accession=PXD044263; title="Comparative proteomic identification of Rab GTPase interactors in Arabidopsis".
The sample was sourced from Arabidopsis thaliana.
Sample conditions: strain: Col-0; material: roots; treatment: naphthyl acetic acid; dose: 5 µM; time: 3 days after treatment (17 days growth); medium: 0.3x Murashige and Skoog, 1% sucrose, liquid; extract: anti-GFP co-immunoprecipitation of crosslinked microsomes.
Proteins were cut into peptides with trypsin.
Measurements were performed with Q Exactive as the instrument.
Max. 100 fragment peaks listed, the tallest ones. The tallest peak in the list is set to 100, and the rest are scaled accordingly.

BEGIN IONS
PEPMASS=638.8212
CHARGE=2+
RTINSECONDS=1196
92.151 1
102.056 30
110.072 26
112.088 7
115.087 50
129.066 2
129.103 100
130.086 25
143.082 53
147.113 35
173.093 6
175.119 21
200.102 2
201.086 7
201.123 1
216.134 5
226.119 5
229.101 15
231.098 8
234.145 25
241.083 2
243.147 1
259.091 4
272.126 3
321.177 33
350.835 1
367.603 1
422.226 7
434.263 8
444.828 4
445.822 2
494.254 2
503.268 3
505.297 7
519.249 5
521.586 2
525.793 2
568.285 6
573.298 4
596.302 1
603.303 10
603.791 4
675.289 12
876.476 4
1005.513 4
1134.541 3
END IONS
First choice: AAEEENKAISSK
Match probability: 99%
Other candidates: none close
Chemical formula: C52H89N15O22 | Calculated mass: 1275.6307 Da | Error: -2.2 ppm | Share of listed intensity explained: 76%
What each peak is: y1 +K at 147.113; y2 +S at 234.145; y3 +S at 321.177; y4 +I at 434.263; y5 +A at 505.297; y8 +ENK at 876.476; y9 +E at 1005.513; y9²⁺ at 503.268; y11²⁺ +AE at 603.303; b2 +AA at 143.082; b3 +E at 272.126; y1-H2O at 129.103; y1-NH3 at 130.086; y2-H2O at 216.134; y9-H2O²⁺ at 494.254; a2 at 115.087; int AE-CO at 173.093; int AE at 201.086; int IS at 201.123; int EE-CO at 231.098; int EE-H2O at 241.083; int NK at 243.147; int EE at 259.091; Imm-E at 102.056